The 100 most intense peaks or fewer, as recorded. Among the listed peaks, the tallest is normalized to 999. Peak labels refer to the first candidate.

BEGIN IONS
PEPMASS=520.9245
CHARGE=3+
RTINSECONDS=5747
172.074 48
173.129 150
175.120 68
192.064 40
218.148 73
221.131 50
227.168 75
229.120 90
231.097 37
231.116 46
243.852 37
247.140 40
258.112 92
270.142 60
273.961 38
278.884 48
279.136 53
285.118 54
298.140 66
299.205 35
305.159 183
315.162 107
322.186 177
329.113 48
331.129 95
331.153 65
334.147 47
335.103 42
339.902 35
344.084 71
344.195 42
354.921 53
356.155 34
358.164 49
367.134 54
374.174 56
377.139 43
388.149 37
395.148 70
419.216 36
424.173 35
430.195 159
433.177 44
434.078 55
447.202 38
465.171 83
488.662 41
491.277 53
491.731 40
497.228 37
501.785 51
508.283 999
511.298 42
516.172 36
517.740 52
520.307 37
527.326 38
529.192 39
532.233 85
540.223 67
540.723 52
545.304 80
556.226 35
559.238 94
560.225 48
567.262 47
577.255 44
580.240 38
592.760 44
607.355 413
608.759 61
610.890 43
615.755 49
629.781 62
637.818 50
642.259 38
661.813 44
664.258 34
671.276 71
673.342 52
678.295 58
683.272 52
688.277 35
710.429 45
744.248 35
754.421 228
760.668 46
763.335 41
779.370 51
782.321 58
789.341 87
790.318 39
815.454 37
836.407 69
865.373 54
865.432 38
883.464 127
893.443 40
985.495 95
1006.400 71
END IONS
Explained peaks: 175.12 (y1+); 322.19 (y2+); 508.28 (y4+); 607.36 (y5+); 754.42 (y6+); 883.46 (y7+); 315.16 (b3+); 430.20 (b4+); 577.26 (b5+); 678.30 (b6+); 305.16 (y2-NH3+); 298.14 (b3-NH3+); 559.24 (b5-H2O+); 560.23 (b5-NH3+); 789.34 (b7-H2O+); 790.32 (b7-NH3+)
Proposed peptide: NSLDFTEFVSVFR (confidence 99%)
Molecular formula: C72H105N17O22 | Calculated mass: 1559.7620 Da | Precursor error: -6.6 ppm | Share of listed intensity explained: 40% | From protein: 2-oxo-4-hydroxy-4-carboxy-5-ureidoimidazoline decarboxylase (Urad, M0RCU5) | Residues: 7-19 | Measured neutral mass: 1559.752 Da | Specificity: one end was not made by the enzyme

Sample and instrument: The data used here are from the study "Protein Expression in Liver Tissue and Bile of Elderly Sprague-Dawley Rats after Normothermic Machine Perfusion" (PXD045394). Sample origin: Rattus norvegicus. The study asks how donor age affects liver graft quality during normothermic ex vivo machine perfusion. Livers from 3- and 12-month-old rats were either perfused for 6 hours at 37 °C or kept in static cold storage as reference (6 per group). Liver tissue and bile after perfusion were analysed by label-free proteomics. The sample: strain: Sprague-Dawley; material: liver tissue. Protease used: trypsin. The instrument was impact II.